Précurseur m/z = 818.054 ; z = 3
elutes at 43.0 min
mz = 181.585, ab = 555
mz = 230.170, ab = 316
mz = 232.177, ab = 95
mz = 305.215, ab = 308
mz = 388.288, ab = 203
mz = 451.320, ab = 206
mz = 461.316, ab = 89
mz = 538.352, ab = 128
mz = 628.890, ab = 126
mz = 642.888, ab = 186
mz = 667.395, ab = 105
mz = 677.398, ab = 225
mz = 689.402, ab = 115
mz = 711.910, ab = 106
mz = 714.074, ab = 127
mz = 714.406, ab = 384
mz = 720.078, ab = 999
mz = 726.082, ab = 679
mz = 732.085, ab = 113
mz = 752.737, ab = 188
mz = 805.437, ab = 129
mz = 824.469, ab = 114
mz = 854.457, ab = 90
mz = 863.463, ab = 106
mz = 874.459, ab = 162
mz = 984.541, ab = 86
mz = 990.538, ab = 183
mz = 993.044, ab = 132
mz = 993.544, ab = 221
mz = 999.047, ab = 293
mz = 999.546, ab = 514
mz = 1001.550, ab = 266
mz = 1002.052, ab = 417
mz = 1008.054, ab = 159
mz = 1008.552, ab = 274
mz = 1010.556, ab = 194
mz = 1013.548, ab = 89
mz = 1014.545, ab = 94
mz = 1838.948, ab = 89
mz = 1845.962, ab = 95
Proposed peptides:
- (+304.21)-RNNYK(+304.21)S(+79.97)S(+79.97)S(+79.97)ESK(+304.21) - fairly confident
Molecular formula: C76[13C]21H164N21[15N]6O39P3
Cleavages seen: 6 of 10
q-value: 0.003
Species: Plasmodium falciparum
Observed mass: 2451.140 Da
Order not shown by the fragments: Y4-K5
Peak assignments: 305.22 = cleaved tag, 677.40 = b6-H3PO4++, 451.32 = y1, 642.89 = b5++, 538.35 = y2, 689.40 = b3, 667.40 = y3, 461.32 = b1

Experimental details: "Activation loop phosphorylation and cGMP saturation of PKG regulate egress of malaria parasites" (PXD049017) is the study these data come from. Sample organism: Plasmodium falciparum 3D7. Recorded for this sample: strain: 3D7; material: schizonts; treatment: compound 2 for 2 h then washout for 15 min; extract: phosphopeptides (SMOAC TiO2 and Fe-NTA), high pH reversed-phase fraction; tmt mix: PKG-GFP control, pkg T695A and pkg T695E lines (rapamycin treated), 3 biological x 2 technical replicates; fraction: 4. Enzymatic digestion was performed using trypsin. The peptide ions were fragmented by HCD; the mass spectrometer was Orbitrap Eclipse.